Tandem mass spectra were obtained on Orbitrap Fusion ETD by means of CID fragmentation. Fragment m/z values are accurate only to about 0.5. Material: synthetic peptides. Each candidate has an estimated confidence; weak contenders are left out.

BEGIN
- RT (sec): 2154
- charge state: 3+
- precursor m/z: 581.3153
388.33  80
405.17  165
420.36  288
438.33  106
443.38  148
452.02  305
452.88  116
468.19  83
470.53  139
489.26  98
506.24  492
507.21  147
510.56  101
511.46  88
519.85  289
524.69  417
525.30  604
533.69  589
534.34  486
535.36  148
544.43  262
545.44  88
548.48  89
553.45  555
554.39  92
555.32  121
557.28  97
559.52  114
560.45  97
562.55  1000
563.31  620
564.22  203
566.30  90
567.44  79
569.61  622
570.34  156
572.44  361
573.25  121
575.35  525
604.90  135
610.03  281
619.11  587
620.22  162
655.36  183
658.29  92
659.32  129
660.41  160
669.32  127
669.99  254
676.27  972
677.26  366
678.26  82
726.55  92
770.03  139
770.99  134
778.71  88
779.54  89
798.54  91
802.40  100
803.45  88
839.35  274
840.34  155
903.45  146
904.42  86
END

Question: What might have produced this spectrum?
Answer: {"GQSRLIFTYGLTNSGK": "firm, 99%"}

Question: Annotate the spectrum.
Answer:
ion	m/z
y4	405.17
y5	506.24
y7	676.27
y8	839.35
y8^2	420.36
y10^2	544.43
b6	655.36
b7	802.40
b8	903.45
b8^2	452.02
b9^2	533.69
b12^2	669.32
b15^2	798.54
y7-18	658.29
y7-17	659.32
b10-18^2	553.45
b10^2 or y15^3	562.55
b11^2 or y6	619.11
b13^2 or y13-18^2	726.55
b14^2 or y14-18^2	770.03
p-18^3	575.35
y5 M+1	507.21
y7 M+1	677.26
y8 M+1	840.34
b8 M+1	904.42